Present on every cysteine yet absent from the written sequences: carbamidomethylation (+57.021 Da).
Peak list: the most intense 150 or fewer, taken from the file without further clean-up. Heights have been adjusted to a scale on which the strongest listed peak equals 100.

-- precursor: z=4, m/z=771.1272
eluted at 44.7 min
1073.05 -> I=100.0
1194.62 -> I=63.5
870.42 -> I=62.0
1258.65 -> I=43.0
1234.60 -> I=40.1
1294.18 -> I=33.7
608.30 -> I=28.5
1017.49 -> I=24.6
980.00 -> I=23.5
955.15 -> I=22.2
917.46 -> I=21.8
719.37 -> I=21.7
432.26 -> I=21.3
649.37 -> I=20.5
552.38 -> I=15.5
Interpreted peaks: y5 608.30, y7 870.42, y22³⁺ 917.46, y16²⁺ 980.00, y8 1017.49, y17²⁺ 1073.05, y20²⁺ 1258.65, y21²⁺ 1294.18
Likeliest peptide: MAEYAEELWELLKKDNTFVYMCGLK (highly likely, 90%)
Mods: only the fixed ones; Formula: C140H213N31O41S3; Share of listed intensity explained: 62%; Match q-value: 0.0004; Precursor neutral mass: 3080.480 Da; Order not shown by the fragments: M1-E3, E6-L8, E10-T17, V19-Y20, M21-K25

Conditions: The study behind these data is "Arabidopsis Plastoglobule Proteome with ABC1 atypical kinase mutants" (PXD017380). Sample origin: Arabidopsis thaliana. Experimental condition: strain: Col-0; time: 2.5 weeks growth; medium: soil, 16 hour photoperiod. The peptides come from proteins digested with trypsin. Spectrometer: Q Exactive.